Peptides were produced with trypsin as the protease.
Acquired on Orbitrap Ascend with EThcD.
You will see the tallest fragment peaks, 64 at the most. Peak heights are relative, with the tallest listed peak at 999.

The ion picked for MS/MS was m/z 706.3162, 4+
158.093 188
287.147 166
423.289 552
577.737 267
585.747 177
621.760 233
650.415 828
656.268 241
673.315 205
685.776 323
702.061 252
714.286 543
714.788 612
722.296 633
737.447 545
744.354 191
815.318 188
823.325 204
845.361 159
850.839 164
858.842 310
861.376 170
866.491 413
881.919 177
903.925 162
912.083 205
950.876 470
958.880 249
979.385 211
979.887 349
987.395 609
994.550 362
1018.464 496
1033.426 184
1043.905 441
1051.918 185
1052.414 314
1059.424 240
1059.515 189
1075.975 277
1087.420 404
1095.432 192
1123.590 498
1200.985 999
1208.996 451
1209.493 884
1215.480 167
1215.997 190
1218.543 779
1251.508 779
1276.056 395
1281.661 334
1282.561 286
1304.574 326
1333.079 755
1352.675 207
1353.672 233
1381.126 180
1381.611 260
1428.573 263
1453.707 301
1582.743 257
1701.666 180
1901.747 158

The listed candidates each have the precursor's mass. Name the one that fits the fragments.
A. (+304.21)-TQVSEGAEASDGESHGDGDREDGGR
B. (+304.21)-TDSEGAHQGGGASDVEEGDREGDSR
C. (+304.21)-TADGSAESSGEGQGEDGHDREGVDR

A fits best.

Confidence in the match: 0.99
Marked peaks: 158.093 [y1-NH3], 423.289 [c1], 577.737 [z11 2+], 585.747 [y11 2+], 650.415 [c3], 673.315 [z6], 685.776 [z13 2+], 702.061 [parent-NH3 4+], 714.286 [z14 2+], 714.788 [z14 2+ M+1], 722.296 [y14 2+], 737.447 [c4], 815.318 [z16 2+], 823.325 [y16 2+], 845.361 [z8], 850.839 [z17 2+], 858.842 [y17 2+], 861.376 [y8], 866.491 [c5], 903.925 [c15 2+], 950.876 [z19 2+], 958.880 [y19 2+], 979.385 [z20 2+], 979.887 [z20 2+ M+1], 987.395 [y20 2+], 994.550 [c7], 1018.464 [c18 2+], 1033.426 [y10], 1043.905 [z21 2+], 1051.918 [y21 2+], 1052.414 [y21 2+ M+1], 1075.975 [c19 2+], 1087.420 [z22 2+], 1095.432 [y22 2+], 1123.590 [c8], 1200.985 [z24 2+], 1208.996 [y24 2+], 1209.493 [y24 2+ M+1], 1218.543 [c21 2+], 1276.056 [c22 2+], 1281.661 [c10], 1304.574 [c23 2+], 1333.079 [c24 2+], 1428.573 [z14+H], 1453.707 [c12], 1582.743 [c13], 1701.666 [z17+H], 1901.747 [z19+H]